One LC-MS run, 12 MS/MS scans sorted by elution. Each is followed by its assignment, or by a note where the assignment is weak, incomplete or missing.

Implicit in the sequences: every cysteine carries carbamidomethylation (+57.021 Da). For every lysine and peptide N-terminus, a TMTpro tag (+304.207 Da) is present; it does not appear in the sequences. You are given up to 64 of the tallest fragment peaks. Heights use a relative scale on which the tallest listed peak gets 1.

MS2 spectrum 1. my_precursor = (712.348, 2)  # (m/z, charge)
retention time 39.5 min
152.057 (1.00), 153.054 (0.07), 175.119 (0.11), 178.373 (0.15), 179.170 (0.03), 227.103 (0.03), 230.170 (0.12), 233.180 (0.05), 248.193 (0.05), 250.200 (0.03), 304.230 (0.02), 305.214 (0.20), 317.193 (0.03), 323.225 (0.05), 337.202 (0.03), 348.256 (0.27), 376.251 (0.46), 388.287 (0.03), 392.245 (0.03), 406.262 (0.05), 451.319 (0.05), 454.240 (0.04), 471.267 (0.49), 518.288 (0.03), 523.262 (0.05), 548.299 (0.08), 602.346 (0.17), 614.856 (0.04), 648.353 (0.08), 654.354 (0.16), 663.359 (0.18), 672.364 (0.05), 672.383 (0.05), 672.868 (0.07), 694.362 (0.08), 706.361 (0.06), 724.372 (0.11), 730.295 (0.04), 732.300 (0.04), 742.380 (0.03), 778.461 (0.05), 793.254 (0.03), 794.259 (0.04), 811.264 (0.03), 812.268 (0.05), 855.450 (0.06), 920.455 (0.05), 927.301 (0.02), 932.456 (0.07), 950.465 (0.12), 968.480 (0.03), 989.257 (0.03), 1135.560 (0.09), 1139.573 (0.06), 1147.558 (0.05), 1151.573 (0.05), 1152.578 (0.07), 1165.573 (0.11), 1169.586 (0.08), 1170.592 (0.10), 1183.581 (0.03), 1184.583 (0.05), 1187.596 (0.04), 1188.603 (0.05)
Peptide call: APEPSS[Phospho]PGAAR
Chance of being right: 85%
Other candidates: APEPS[Phospho]SPGAAR [15%]
Share of listed intensity explained: 37%
Interpreted peaks for the first candidate: y1 = 175.119, cleaved tag = 305.214, y3 = 317.193, a1 = 348.256, b1 = 376.251, y5-NH3 = 454.240, y5 = 471.267, b3 = 602.346, p-H3PO4²⁺ = 663.359, y8-H3PO4 = 724.372, b6-H3PO4 = 855.450, y10-H3PO4 = 950.465

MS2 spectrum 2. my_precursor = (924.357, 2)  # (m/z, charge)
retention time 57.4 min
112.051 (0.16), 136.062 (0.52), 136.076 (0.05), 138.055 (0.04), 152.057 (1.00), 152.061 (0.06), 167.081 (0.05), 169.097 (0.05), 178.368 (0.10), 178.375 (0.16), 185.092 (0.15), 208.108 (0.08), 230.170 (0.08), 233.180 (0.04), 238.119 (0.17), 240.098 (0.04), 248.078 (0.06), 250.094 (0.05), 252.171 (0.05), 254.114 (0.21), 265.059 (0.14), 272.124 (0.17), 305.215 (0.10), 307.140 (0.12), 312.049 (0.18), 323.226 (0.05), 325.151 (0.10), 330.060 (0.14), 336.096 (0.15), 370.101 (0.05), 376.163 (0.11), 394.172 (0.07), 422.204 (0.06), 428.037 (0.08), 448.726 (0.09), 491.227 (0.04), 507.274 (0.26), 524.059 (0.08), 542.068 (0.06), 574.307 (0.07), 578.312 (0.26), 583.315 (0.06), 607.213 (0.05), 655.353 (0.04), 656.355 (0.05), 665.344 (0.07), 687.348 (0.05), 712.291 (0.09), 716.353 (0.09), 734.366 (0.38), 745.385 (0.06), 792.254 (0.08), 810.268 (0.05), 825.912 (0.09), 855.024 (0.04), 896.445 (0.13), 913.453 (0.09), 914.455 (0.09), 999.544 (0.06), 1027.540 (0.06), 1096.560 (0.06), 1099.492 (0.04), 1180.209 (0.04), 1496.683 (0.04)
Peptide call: SDASS[Phospho]PTIS[Phospho]PASS[Phospho]P
Chance of being right: 70%
Interpreted peaks: y2-H3PO4 = 185.092, y2-H2O = 265.059, y3-H3PO4 = 272.124, cleaved tag = 305.215, int(S[Phospho]PA) = 336.096, y3 = 370.101, b2 = 507.274, b3 = 578.312, y6-H3PO4 = 607.213, b4 = 665.344, b5-H3PO4 = 734.366

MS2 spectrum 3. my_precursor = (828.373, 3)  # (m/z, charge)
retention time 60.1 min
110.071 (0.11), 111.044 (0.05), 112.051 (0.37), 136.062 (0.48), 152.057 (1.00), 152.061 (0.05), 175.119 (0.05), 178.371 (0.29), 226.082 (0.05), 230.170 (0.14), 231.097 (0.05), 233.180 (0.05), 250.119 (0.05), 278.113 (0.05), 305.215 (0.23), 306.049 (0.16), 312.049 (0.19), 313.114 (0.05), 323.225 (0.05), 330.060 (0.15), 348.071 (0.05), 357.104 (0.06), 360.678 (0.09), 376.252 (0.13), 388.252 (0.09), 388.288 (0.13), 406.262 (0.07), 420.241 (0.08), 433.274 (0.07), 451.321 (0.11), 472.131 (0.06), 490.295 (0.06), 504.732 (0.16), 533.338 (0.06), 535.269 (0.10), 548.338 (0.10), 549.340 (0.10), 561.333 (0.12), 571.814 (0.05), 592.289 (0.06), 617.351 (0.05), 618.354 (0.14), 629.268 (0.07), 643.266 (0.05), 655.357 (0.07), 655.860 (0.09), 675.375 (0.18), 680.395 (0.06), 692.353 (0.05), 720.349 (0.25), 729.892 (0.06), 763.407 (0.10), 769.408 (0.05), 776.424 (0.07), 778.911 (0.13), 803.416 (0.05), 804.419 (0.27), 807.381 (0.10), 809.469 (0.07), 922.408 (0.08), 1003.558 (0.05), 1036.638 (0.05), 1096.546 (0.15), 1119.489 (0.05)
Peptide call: DDGQSDS[Phospho]QAVDGDGKTEA
Chance of being right: 90%
Share of listed intensity explained: 16%
Interpreted peaks: cleaved tag = 305.215, b1 = 420.241, b2 = 535.269, b3 = 592.289, a4 = 692.353, b4 = 720.349, b5 = 807.381, y5 = 809.469, b6 = 922.408, y8 = 1096.546, b8-H3PO4 = 1119.489

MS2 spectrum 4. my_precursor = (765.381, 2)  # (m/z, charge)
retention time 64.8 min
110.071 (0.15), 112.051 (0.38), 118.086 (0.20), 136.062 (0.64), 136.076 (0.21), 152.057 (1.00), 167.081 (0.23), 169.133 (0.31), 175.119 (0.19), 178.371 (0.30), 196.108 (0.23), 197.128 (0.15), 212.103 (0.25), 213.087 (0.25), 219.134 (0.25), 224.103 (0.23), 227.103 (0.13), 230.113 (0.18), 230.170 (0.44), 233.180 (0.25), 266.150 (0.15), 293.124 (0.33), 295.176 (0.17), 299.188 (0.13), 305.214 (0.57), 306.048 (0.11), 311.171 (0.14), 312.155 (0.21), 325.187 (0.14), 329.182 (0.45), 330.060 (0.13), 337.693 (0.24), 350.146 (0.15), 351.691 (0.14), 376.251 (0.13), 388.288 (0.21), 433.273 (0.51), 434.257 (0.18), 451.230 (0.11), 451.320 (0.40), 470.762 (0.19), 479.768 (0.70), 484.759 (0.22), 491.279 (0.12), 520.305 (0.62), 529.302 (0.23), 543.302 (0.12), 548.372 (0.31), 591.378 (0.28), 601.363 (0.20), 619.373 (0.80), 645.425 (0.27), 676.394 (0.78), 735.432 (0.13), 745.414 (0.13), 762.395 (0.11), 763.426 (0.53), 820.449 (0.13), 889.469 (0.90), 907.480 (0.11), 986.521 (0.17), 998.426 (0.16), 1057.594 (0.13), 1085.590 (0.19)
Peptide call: QSVGSGS[Phospho]PVQTV
Chance of being right: 98%
Share of listed intensity explained: 38%
Interpreted peaks: y1 = 118.086, y2 = 219.134, cleaved tag = 305.214, int(PVQ) = 325.187, y3-H2O = 329.182, b1 = 433.273, b2 = 520.305, a3 = 591.378, b3-H2O = 601.363, b3 = 619.373, b4 = 676.394, a5 = 735.432, b5-H2O = 745.414, b5 = 763.426, b6 = 820.449, b7-H3PO4 = 889.469, b8-H3PO4 = 986.521, b9-H3PO4 = 1085.590

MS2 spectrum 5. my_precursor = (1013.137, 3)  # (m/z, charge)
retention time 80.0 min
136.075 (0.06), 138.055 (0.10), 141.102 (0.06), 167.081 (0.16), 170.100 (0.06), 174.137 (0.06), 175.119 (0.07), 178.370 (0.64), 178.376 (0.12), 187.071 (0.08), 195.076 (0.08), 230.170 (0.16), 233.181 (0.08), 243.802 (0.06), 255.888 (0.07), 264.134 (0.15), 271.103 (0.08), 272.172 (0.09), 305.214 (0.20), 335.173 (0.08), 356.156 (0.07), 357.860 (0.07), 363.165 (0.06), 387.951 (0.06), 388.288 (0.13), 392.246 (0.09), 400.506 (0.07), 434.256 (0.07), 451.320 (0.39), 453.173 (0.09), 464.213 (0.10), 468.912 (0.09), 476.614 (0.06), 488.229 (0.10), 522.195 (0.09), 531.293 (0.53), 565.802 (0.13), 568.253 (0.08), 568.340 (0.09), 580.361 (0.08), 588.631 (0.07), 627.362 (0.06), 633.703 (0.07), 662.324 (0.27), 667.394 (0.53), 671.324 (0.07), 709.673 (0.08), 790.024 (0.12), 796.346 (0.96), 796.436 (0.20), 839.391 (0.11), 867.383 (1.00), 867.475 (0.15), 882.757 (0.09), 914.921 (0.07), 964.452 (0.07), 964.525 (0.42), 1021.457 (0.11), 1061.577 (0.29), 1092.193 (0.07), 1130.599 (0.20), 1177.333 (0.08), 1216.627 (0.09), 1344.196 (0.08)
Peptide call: SECDAPGNSNSSVSIS[Phospho]PPAESEK
Chance of being right: 90%
Share of listed intensity explained: 57%
Interpreted peaks: int(DA) = 187.071, cleaved tag = 305.214, int(PGNS) = 356.156, b1 = 392.246, y1 = 451.320, y7²⁺ = 531.293, y8-H3PO4²⁺ = 565.802, y2 = 580.361, y9-H2O²⁺ = 662.324, y3 = 667.394, b4 = 796.346, y4 = 796.436, a5 = 839.391, b5 = 867.383, y5 = 867.475, y6 = 964.525, b7 = 1021.457, y7 = 1061.577, y8-H3PO4 = 1130.599

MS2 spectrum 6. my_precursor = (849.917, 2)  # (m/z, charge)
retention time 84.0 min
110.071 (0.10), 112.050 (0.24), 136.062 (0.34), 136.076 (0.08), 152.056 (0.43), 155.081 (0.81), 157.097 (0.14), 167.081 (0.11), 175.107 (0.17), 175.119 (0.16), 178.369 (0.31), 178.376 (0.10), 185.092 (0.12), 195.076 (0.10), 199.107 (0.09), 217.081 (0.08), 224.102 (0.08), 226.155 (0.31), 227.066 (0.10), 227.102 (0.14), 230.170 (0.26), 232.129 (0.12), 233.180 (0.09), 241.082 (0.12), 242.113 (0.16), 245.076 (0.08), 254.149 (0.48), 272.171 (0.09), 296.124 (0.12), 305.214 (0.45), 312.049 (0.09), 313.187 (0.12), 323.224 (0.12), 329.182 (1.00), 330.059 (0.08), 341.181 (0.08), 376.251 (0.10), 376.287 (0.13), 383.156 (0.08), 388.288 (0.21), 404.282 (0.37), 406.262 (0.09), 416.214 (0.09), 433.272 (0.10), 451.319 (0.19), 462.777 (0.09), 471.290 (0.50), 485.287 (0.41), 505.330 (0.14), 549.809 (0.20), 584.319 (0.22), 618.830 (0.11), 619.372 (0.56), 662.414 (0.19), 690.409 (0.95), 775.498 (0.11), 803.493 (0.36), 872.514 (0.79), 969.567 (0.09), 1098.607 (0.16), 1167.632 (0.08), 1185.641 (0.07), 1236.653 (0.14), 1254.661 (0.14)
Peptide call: VTNAIS[Phospho]PESSPGVG
Chance of being right: 99%
Share of listed intensity explained: 47%
Interpreted peaks: y2-H2O = 157.097, y2 = 175.107, int(SPG-H2O) = 224.102, y3 = 232.129, int(SPG) = 242.113, int(PGV) = 254.149, cleaved tag = 305.214, y4 = 329.182, int(SPGV) = 341.181, a1 = 376.287, b1 = 404.282, y5 = 416.214, b2 = 505.330, b3 = 619.372, a4 = 662.414, b4 = 690.409, a5 = 775.498, b5 = 803.493, b6-H3PO4 = 872.514, b7-H3PO4 = 969.567, b8-H3PO4 = 1098.607, b9-H3PO4 = 1185.641

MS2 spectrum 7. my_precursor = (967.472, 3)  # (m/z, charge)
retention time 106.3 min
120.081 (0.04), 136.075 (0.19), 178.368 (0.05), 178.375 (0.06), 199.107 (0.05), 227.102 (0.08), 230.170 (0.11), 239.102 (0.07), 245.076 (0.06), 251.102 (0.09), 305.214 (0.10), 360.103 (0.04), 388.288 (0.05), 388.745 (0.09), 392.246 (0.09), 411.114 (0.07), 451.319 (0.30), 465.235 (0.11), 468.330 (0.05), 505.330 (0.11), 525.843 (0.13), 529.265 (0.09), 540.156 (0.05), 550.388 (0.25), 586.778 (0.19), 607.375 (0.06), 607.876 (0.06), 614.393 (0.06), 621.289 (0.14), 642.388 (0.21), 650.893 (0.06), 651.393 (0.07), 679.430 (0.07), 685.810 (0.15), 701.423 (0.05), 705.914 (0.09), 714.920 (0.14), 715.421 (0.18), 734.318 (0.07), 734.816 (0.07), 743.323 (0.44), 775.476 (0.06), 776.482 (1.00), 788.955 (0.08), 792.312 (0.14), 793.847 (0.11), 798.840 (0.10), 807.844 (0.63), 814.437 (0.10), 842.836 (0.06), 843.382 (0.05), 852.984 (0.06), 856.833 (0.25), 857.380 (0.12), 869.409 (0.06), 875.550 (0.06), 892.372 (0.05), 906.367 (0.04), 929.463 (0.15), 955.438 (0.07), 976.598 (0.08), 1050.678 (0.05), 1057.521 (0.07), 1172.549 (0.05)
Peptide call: SLHGDDQDS[Phospho]EDEVLTVPEVK
Chance of being right: 99%
Share of listed intensity explained: 69%
Interpreted peaks: int(PE-CO) = 199.107, int(PE) = 227.102, int(ED) = 245.076, cleaved tag = 305.214, y4²⁺ = 388.745, b1 = 392.246, y1 = 451.319, b6²⁺ = 465.235, b2 = 505.330, b7²⁺ = 529.265, y2 = 550.388, b8²⁺ = 586.778, a3 = 614.393, b9-H3PO4²⁺ = 621.289, b3 = 642.388, y9-NH3²⁺ = 650.893, y9-NH3²⁺ iso1 = 651.393, y3 = 679.430, b10-H3PO4²⁺ = 685.810, b11-H3PO4²⁺ = 743.323, y4 = 776.482, b11²⁺ = 792.312, b12-H3PO4²⁺ = 807.844, b5 = 814.437, b12²⁺ = 856.833, b13-H3PO4²⁺ = 857.380, y5 = 875.550, b13²⁺ = 906.367, b6 = 929.463, y6 = 976.598, b7 = 1057.521, b8 = 1172.549

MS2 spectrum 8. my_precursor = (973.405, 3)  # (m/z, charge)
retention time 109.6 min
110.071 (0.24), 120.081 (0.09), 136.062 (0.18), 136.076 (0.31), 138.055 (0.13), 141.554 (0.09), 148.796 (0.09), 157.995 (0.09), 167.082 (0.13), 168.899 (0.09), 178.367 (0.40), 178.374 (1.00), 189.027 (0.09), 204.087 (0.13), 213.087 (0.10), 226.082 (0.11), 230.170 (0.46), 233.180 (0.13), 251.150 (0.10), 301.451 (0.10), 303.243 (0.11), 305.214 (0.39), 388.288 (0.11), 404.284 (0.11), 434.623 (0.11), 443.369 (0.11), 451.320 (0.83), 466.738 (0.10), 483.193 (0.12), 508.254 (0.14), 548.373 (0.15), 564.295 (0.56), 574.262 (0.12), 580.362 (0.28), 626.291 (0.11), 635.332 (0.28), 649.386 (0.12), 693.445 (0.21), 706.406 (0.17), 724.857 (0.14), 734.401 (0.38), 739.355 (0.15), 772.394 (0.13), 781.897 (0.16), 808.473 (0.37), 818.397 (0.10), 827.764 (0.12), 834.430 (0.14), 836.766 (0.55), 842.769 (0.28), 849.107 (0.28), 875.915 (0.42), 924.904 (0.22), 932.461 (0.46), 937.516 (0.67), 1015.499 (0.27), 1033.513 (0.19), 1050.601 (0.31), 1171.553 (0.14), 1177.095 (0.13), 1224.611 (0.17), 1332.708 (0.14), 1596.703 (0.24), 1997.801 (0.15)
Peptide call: GSDAVS[Phospho]ETS[Phospho]S[Phospho]VS[Phospho]HIEDLEK
Chance of being right: 85%
Share of listed intensity explained: 37%
Interpreted peaks: imm. H = 110.071, cleaved tag = 305.214, y1 = 451.320, b3 = 564.295, y2 = 580.362, b4 = 635.332, y3 = 693.445, a5 = 706.406, b5 = 734.401, y4 = 808.473, b7-H3PO4 = 932.461, y5 = 937.516, b8-H3PO4 = 1033.513, y6 = 1050.601

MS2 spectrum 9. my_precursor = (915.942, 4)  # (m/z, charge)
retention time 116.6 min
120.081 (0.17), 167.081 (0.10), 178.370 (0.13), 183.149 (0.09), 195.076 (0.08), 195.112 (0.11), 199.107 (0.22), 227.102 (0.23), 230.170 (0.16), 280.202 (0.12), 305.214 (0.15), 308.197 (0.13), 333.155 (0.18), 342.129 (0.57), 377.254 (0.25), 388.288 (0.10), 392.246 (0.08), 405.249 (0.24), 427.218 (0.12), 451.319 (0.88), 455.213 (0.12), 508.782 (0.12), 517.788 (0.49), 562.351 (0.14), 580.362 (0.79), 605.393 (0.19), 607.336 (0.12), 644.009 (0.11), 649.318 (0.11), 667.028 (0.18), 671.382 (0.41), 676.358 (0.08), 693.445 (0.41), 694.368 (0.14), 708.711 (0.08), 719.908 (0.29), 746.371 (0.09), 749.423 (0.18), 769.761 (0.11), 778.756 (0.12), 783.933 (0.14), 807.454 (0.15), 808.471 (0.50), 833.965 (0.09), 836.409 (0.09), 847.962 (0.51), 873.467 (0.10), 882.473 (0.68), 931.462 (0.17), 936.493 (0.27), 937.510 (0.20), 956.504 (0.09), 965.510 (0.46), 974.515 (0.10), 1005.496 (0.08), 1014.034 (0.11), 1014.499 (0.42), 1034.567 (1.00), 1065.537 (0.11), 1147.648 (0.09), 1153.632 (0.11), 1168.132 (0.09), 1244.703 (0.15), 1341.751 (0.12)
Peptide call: YSESRSSLDYSSDSDQSHVQVYSAPEK with an M+1 precursor
Chance of being right: 25%
Other candidates: YSESRSSLDYSSDSDQ[Deamidated]SHVQVYSAPEK [10%]; YSESRSSLDYSSDSDQSHVQ[Deamidated]VYSAPEK [5%]
Interpreted peaks for the first candidate: cleaved tag = 305.214, y1 = 451.319, y2-H2O = 562.351, y2 = 580.362, y14-NH3²⁺ = 931.462, b6 = 1014.499

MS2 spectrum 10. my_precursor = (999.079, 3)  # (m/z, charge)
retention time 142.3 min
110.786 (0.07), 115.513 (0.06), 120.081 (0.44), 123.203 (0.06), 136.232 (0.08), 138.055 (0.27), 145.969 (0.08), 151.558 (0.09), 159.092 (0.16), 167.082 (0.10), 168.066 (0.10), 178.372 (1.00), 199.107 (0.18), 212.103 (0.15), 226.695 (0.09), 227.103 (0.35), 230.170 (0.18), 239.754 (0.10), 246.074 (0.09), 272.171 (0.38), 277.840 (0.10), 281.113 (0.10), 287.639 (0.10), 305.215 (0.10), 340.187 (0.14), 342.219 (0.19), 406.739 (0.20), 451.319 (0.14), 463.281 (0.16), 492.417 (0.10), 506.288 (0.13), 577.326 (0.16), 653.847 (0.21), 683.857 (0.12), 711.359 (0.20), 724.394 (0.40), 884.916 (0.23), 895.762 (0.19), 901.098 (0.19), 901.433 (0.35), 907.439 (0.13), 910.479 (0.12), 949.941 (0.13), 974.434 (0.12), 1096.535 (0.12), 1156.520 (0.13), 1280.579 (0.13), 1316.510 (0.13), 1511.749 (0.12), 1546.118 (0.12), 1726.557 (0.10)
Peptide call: SNAFWGES[Phospho]DDS[Phospho]NS[Phospho]EIEAALRPR
Chance of being right: 80%
Interpreted peaks: imm. F = 120.081, imm. W = 159.092, y2 = 272.171, cleaved tag = 305.215, y6²⁺ = 342.219, y7²⁺ = 406.739, y8²⁺ = 463.281, b2 = 506.288, b3 = 577.326, b4 = 724.394, b5 = 910.479, b7 = 1096.535, b9-H3PO4 = 1280.579

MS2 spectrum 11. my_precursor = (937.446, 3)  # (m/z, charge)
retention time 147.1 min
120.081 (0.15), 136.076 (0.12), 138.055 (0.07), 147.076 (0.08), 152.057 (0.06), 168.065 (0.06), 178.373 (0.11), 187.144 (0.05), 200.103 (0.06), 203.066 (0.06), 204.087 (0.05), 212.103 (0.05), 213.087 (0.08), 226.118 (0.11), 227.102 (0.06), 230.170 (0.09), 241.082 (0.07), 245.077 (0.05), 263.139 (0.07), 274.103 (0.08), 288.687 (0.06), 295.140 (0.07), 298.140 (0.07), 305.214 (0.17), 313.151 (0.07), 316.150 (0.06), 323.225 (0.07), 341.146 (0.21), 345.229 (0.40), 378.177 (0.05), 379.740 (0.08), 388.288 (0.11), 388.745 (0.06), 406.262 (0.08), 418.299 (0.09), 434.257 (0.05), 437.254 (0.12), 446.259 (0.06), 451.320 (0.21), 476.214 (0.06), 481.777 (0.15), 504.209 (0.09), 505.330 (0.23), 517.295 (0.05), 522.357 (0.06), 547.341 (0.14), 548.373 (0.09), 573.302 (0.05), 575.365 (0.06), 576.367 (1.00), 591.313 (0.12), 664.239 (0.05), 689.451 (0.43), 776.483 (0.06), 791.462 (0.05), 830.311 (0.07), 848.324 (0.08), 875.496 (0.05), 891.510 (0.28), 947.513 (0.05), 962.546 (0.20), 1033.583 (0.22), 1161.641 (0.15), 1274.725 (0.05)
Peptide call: TVAISDAAQLPQDYCTT[Phospho]PGGTLF
Chance of being right: 60%
Other candidates: TVAISDAAQLPQDY[Phospho]CTTPGGTLF [20%]; TVAISDAAQLPQDYCT[Phospho]TPGGTLF [15%]
Interpreted peaks for the first candidate: imm. F = 120.081, imm. Y = 136.076, int(AQ) = 200.103, int(SD) = 203.066, int(PGG) = 212.103, int(PQ) = 226.118, int(SDA) = 274.103, int(ISD-H2O) = 298.140, cleaved tag = 305.214, int(PGGT) = 313.151, int(ISD) = 316.150, int(PQD) = 341.146, b1 = 406.262, int(PQDY) = 504.209, b2 = 505.330, a3 = 548.373, y6-H2O = 573.302, b3 = 576.367, y6 = 591.313, int(PQDYC) = 664.239, b4 = 689.451, b5 = 776.483, b6 = 891.510, b7 = 962.546, b8 = 1033.583, b9 = 1161.641, b10 = 1274.725

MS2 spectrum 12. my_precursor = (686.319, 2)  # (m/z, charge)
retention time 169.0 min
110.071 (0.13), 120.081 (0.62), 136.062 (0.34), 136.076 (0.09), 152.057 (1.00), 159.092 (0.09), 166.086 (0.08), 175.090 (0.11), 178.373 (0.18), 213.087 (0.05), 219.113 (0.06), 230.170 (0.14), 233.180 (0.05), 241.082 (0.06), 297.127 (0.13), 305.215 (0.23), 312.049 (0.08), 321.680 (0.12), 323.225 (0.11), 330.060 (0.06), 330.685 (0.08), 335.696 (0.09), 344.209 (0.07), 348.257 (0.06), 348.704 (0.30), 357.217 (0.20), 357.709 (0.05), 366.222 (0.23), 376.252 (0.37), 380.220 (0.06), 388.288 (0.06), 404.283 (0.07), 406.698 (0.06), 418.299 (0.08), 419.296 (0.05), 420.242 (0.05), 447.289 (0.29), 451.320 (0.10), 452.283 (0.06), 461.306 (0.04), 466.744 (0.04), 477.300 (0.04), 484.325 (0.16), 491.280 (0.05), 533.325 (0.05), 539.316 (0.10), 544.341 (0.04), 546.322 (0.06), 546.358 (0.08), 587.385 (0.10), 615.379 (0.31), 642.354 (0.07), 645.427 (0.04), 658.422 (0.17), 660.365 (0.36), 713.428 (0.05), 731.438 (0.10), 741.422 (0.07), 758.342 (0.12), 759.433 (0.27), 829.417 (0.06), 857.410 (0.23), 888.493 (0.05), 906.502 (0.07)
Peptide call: ATS[Phospho]NVFAMF
Chance of being right: 98%
Share of listed intensity explained: 31%
Interpreted peaks: imm. F = 120.081, y1 = 166.086, y2 = 297.127, cleaved tag = 305.215, a1 = 348.257, b1 = 376.252, b2 = 477.300, b3-H3PO4 = 546.322, b4-H3PO4 = 660.365, b4 = 758.342, b5-H3PO4 = 759.433, a5 = 829.417, b5 = 857.410, b6-H3PO4 = 906.502

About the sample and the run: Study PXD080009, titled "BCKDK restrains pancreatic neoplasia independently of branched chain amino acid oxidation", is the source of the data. The sample derives from Mus musculus. Digestion of the proteins employed trypsin. Instrument: Orbitrap Fusion Lumos, HCD.